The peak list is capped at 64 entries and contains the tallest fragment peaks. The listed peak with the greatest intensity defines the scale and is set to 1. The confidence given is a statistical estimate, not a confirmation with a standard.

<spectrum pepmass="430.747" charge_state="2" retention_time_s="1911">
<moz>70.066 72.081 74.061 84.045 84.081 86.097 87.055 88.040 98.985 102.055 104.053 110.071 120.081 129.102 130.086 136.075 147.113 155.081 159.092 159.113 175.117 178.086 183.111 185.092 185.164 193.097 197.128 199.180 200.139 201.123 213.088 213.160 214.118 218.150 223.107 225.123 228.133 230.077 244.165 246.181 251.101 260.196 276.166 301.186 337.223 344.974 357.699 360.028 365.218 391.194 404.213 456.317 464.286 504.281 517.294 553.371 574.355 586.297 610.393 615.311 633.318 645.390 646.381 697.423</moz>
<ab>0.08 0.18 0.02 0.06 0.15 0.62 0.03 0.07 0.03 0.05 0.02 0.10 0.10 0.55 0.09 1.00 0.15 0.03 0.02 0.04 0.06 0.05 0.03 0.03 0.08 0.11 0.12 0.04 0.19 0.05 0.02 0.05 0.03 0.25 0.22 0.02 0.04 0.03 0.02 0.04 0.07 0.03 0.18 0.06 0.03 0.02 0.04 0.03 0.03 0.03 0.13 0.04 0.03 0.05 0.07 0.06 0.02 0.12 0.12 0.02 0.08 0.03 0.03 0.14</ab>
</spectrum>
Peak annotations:
147.11 → y1
246.18 → y2
456.32 → y4
553.37 → y5
610.39 → y6
697.42 → y7
251.10 → b2
615.31 → b6
129.10 → y1-H2O
130.09 → y1-NH3
223.11 → a2
155.08 → int GP
185.16 → int IV-CO
213.16 → int IV
365.22 → int GPPI
70.07 → Imm-P
72.08 → Imm-V
84.08 → Imm-K-NH3
86.10 → Imm-L/I
136.08 → Imm-Y
Proposed peptides: {"YSGPPIVK": "99%"}
Mods: none
Formula: C41H65N9O11
Calculated mass: 859.4804 Da
Share of listed intensity explained: 59%
Cleavages seen: 6 of 7
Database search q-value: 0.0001
Neutral mass: 859.479 Da

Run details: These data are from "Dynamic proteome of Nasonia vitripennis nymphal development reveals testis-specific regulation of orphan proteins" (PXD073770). Sample organism: Nasonia vitripennis. Proteolytic enzyme: trypsin. Mass spectrometer used: Q Exactive HF.